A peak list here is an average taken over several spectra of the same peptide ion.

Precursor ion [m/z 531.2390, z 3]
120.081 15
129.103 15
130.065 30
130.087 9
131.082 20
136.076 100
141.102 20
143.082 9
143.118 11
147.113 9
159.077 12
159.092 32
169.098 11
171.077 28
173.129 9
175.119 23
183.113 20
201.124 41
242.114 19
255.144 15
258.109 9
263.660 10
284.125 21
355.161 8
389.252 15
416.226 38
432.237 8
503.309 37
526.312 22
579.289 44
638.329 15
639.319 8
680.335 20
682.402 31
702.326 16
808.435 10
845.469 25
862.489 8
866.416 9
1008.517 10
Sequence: SAYSSTEWTYGSPR [90%]
PTMs: none | Molecular formula: C70H98N18O25 | Intensity explained: 41% | From protein: Multidrug resistance protein MdtF (mdtF, P37637) | Position in protein: 800-813
Labelled peaks: y1 = 175.119 | y4 = 416.226 | y5 = 579.289 | y6 = 680.335 | y7 = 866.416 | b2 = 159.077 | y2-NH3 = 255.144 | a2 = 131.082 | internal GSP = 242.114 | imm(Y) = 136.076 | imm(W) = 159.092

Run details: Organism of origin: Escherichia coli. Fragmentation type: HCD.